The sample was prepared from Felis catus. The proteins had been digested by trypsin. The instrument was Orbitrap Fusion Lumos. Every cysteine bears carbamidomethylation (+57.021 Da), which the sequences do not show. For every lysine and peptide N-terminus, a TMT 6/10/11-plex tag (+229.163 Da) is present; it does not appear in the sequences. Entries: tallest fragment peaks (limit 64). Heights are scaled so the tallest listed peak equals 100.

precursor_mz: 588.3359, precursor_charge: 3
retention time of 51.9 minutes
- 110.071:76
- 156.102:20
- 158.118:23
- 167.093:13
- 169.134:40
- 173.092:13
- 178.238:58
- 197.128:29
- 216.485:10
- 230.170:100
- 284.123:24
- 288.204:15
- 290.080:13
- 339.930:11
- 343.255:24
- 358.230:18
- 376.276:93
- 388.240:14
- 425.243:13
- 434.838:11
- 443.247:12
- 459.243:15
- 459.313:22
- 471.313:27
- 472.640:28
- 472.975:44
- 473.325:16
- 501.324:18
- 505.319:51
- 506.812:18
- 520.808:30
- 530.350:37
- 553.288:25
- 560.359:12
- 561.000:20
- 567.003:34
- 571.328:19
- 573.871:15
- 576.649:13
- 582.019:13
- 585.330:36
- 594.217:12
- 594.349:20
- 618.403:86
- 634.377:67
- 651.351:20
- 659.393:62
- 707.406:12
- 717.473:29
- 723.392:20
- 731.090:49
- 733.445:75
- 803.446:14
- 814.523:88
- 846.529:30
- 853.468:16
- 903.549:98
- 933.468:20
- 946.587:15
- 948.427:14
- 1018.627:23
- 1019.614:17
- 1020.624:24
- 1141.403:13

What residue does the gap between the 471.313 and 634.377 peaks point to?
The residue matching the gap of 163.064 is tyrosine (Y), residue mass 163.063.

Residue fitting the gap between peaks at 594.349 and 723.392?
The two peaks differ by 129.043; this matches glutamate (E), residue mass 129.043.

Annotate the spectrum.
m/z 376.276: y1 +K
m/z 594.349: y3 +AM[+15.9949]
m/z 723.392: y4 +E
m/z 459.243: y6^2 +GH
m/z 358.230: b1 +Q
m/z 471.313: b2 +L
m/z 634.377: b3 +Y
m/z 733.445: b4 +V
m/z 846.529: b5 +L
m/z 903.549: b6 +G
m/z 520.808: b7^2 +H
m/z 585.330: b8^2 +E
m/z 459.313: y2-CH4SO
m/z 530.350: y3-CH4SO
m/z 659.393: y4-CH4SO
m/z 853.468: y6-CH4SO
m/z 567.003: p-CH4SO^3
m/z 110.071: imm H
m/z 230.170: intact tag

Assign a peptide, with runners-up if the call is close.
* QLYVLGHEAM[+15.9949]K (99%)

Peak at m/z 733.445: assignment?
Peak at m/z 733.445, assigned b4: the first 4 residues (QLYV), charge 1+.